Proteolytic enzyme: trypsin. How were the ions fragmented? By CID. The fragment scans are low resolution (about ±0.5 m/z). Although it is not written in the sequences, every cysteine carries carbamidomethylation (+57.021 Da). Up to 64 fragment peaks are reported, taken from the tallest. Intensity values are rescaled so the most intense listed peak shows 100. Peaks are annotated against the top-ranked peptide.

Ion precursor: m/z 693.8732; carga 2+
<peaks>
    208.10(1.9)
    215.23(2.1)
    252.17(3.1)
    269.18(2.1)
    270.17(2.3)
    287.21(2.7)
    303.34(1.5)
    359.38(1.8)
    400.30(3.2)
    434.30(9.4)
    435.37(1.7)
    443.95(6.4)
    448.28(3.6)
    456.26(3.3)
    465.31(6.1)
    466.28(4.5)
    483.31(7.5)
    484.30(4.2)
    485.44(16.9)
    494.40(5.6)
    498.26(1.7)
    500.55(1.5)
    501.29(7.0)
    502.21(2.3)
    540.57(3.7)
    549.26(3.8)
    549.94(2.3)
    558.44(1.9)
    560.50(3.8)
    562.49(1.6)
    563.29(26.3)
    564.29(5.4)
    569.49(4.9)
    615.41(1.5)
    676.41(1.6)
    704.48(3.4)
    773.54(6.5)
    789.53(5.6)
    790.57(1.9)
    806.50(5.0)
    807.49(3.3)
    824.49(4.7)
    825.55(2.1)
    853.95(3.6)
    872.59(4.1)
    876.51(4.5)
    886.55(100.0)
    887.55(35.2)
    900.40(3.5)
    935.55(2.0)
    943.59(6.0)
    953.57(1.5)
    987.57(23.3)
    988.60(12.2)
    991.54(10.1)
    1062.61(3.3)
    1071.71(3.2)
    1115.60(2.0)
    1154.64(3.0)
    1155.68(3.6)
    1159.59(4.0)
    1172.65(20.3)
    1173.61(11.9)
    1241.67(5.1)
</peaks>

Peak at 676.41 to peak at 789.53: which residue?
Peak-to-peak difference 113.12; matches leucine or isoleucine (L/I), residue mass 113.08.

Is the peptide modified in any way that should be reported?
None to report.

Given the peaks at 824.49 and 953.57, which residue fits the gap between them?
The residue matching the gap of 129.08 is glutamate (E), residue mass 129.04.

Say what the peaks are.
mz,ion
215.23,b2
400.30,b4
434.30,y3
435.37,y3 M+1
443.95,y7(2+)
483.31,b5-H2O
485.44,y8-H2O(2+)
494.40,y8(2+)
501.29,b5
502.21,b5 M+1
563.29,y4
564.29,y4 M+1
676.41,y5
789.53,y6
790.57,y6 M+1
806.50,b8-H2O
824.49,b8
825.55,b8 M+1
886.55,y7
887.55,y7 M+1
935.55,b9-H2O
953.57,b9
987.57,y8
988.60,y8 M+1
1154.64,y10-H2O
1155.68,y10-NH3
1172.65,y10
1173.61,y10 M+1

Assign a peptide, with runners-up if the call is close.
TIGQTPLIEMQR
Certainty: 99%